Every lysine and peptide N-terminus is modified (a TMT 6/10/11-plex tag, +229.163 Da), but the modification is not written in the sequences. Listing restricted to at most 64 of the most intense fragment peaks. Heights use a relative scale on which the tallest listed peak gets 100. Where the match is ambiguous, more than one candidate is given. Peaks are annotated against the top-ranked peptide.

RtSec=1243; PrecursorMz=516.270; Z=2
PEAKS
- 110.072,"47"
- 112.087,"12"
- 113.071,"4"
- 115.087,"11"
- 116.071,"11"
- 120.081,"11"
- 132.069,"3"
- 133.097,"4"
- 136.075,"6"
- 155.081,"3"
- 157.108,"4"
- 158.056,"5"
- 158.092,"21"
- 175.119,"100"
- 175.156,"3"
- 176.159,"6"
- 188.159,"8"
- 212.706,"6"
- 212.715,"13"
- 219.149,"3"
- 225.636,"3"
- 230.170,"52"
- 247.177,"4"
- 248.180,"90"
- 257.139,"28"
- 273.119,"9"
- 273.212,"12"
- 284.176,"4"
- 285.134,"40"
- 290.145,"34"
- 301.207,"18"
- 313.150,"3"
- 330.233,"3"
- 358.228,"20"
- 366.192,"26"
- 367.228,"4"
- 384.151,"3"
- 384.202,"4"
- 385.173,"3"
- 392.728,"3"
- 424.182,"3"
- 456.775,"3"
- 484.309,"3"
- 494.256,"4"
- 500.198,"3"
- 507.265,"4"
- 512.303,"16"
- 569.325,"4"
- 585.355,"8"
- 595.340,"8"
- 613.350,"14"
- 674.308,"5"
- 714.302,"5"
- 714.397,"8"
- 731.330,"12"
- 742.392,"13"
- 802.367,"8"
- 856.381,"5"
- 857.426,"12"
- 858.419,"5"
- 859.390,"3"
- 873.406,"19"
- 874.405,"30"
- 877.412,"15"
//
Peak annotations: 175.119: y1, 230.170: tag ion, 290.145: y2, 158.092: y1-NH3, 358.228: b2, 301.207: b1, 512.303: b4, 613.350: b5, 742.392: b6, 273.212: a1, 857.426: b7, 731.330: y7, 112.087: immonium R-NH3, 273.119: y2-NH3, 585.355: a5, 714.397: a6, 595.340: b5-H2O, 714.302: y7-NH3, 674.308: y6, 157.108: y1-H2O, 507.265: prec-H2O^2, 484.309: a4, 313.150: internal-GPGT, 385.173: internal-PGTE, 330.233: a2, 500.198: internal-PGTED
Putative peptide: AGPGTEDR
Conf.: confident
Monoisotopic mass: 1030.5246 Da; Backbone bonds with an ion: 6 of 7; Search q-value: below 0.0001; Precursor neutral mass: 1030.525 Da; Order taken from the database: P3-G4

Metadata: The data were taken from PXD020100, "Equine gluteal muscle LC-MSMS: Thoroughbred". Organism: Equus caballus. Recorded for this sample: strain: Thoroughbred; material: gluteus medius muscle; mixed groups: 5 RER-susceptible and 5 control horses in one TMT11 multiplex. Protein digestion was performed with trypsin. Data acquired on Q Exactive HF.